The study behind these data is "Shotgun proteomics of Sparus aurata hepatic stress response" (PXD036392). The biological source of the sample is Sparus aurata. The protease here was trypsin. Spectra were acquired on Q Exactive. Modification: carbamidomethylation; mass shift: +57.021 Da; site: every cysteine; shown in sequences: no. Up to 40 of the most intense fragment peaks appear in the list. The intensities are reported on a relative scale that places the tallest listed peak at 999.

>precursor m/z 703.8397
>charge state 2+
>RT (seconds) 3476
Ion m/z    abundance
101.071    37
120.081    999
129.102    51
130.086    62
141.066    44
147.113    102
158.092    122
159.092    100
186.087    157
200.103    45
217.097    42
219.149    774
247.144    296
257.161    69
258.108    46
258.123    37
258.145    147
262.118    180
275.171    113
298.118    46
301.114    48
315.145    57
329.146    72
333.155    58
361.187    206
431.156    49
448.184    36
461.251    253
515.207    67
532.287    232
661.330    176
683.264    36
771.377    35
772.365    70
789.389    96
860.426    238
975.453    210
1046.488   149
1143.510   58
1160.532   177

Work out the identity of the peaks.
[(120.081, "imm. F"), (219.149, "a2"), (247.144, "b2"), (461.251, "y3"), (860.426, "y7"), (532.287, "y4"), (975.453, "y8"), (361.187, "b3"), (262.118, "internal FN"), (1160.532, "y10"), (661.330, "y5"), (186.087, "internal NA"), (1046.488, "y9"), (258.145, "y2-NH3"), (158.092, "internal NA-CO"), (275.171, "y2"), (147.113, "y1"), (159.092, "imm. W"), (789.389, "y6"), (329.146, "internal AQE"), (772.365, "y6-NH3"), (257.161, "y2-H2O"), (130.086, "y1-NH3"), (333.155, "internal FNA"), (1143.510, "y10-NH3"), (315.145, "internal WQ"), (129.102, "y1-H2O"), (301.114, "internal NAD"), (258.108, "internal QE"), (200.103, "internal AQ"), (258.123, "internal AW"), (101.071, "imm. Q"), (448.184, "internal FNAD"), (771.377, "y6-H2O")]

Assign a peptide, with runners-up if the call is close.
VFNADAQEAWQK 0.99

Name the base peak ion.
The peak at m/z 120.081 belongs to imm. F, i.e. the immonium ion of phenylalanine.

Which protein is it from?
Ba1 globin, like (HBE1, A0A671UR14), residues 147 to 158.

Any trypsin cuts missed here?
None.

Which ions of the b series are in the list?
b2 and b3.